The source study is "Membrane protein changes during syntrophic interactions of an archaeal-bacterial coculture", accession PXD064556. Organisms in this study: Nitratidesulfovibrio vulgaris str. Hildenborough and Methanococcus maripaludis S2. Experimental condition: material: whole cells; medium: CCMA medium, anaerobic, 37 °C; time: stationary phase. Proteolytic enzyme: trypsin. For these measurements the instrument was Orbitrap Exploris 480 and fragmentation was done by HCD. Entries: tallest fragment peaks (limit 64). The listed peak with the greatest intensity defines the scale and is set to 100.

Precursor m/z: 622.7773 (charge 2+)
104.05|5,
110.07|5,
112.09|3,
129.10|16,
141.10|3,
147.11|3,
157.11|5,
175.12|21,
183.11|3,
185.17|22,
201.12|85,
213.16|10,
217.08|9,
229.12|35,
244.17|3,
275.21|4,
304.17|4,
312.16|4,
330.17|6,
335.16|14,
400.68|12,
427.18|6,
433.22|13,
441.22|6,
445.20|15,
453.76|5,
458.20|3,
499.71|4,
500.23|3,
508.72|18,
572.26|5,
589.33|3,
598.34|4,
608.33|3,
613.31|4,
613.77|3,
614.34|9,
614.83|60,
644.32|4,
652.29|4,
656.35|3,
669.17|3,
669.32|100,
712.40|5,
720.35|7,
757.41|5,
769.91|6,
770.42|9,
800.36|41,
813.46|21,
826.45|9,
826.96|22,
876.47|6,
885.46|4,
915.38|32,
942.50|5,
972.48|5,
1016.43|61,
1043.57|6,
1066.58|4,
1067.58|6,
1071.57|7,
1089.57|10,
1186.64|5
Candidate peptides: {"DITDMPMHER": 0.99}
Modifications: none
Elemental formula: C50H81N15O18S2
Calculated monoisotopic mass: 1243.5325 Da
Precursor error: +6.0 ppm
Matched intensity: 61%
Bond coverage: 8 of 9
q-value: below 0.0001
Observed mass: 1243.540 Da
Residues the ladder does not order: D1-I2
Labelled peaks: immonium M 104.05, immonium H 110.07, immonium R-17 112.09, y1-18 157.11, y1 175.12, a2 201.12, TD internal 217.08, b2 229.12, y2 304.17, b3-18 312.16, b3 330.17, y5^2 335.16, y6^2 400.68, b4-18 427.18, y3 441.22, b4 445.20, y7^2 458.20, y8-18^2 499.71, y8^2 508.72, y4 572.26, parent-18^2 613.77, y5-17 652.29, y5 669.32, y6 800.36, y7 915.38, y8 1016.43
Another precursor seems to contribute: RFEPNLQSVR (2+, m/z 623.34): b3 433.22, b6 757.41, y7 813.46, b7 885.46, y8 942.50, b9 1071.57, y9 1089.57